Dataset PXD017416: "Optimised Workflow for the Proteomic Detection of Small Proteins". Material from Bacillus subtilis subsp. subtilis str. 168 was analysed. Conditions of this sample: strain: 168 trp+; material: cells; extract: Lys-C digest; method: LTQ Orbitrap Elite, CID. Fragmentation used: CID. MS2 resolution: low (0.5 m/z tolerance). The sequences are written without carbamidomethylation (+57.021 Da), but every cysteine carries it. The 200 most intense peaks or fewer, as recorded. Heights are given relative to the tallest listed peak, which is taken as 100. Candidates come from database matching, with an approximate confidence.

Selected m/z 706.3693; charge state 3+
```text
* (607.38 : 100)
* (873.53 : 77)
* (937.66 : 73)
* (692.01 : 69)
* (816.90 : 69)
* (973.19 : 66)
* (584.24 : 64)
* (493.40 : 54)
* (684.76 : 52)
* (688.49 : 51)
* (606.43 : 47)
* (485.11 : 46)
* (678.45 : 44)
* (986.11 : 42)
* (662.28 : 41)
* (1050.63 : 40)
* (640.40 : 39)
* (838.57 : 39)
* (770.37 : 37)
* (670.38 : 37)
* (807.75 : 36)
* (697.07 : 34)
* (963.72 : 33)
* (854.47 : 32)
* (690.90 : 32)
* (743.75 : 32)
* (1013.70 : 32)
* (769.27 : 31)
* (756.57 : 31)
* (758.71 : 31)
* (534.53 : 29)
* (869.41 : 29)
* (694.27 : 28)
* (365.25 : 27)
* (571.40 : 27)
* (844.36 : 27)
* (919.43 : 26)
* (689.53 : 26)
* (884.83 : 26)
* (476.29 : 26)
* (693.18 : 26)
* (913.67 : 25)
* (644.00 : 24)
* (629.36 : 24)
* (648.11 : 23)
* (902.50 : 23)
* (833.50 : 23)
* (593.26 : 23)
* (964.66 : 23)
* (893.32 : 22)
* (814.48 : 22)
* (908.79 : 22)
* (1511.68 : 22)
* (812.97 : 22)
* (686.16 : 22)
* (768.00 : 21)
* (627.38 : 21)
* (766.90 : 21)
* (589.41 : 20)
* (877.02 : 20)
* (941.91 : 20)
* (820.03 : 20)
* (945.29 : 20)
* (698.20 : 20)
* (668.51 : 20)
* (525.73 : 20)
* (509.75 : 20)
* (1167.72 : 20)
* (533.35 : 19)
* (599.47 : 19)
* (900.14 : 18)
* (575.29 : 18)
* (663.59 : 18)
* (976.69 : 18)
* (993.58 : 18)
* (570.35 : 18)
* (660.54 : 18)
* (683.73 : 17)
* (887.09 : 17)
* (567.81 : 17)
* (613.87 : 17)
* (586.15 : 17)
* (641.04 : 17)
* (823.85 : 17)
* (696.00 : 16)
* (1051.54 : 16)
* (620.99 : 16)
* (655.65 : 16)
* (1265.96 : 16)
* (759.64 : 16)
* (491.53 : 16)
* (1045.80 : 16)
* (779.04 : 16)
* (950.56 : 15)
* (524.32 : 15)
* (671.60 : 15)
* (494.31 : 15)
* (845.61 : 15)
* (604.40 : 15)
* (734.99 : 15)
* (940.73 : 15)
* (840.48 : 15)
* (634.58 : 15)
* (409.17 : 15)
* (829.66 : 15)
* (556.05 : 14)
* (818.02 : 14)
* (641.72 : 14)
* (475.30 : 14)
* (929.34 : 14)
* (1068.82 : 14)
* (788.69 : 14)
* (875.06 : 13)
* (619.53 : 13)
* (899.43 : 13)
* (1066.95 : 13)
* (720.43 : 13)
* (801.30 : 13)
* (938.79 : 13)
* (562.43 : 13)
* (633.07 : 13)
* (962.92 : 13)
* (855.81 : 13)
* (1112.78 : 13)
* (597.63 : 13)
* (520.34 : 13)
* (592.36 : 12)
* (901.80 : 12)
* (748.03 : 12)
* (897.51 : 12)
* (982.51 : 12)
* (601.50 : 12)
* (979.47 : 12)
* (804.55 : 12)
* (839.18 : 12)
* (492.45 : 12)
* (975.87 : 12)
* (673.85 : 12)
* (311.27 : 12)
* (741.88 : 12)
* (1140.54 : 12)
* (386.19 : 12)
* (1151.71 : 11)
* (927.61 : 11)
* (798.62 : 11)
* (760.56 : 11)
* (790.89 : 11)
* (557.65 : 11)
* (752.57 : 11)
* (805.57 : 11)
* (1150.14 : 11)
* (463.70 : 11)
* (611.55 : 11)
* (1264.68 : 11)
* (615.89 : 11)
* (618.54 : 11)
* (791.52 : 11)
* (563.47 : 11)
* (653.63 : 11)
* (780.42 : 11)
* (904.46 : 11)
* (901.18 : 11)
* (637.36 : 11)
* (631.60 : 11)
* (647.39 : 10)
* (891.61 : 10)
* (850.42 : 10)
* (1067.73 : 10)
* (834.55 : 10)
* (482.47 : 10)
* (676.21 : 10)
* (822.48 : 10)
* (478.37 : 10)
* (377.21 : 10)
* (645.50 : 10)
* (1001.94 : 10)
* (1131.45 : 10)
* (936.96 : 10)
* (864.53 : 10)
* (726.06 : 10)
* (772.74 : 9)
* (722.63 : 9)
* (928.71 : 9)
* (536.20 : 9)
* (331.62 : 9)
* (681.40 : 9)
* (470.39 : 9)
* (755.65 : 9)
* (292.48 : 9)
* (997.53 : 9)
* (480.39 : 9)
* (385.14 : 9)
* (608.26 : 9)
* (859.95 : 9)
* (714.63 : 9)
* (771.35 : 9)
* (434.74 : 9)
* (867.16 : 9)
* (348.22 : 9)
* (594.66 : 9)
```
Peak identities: 365.25 y3+; 493.40 y4+; 606.43 y5+; 963.72 y8+; 1050.63 y9+; 816.90 y15++; 873.53 y16++; 937.66 y17++; 973.19 y18++; 599.47 b5+; 769.27 b7+; 840.48 b8+; 534.53 b10++; 756.57 b14++; 877.02 b16++; 986.11 b18++; 485.11 b9++ or b4+; 950.56 b17++ or b9-H2O+; 494.31 y4+ isotope; 964.66 y8+ isotope; 1051.54 y9+ isotope
Candidates:
- (+43.01)-EAQLNVAAQVSEEVLQFAK: 0.90
Mods: carbamylation on the N-terminus
Molecular formula: C92H149N25O32
Precursor mass error: +2.8 ppm
Share of listed intensity explained: 20%
Cleavages seen: 13 of 18
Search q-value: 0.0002
Organism: Bacillus subtilis
Observed mass: 2116.086 Da
Order taken from the database: V6-A7, Q9-V10, E12-V14, F17-A18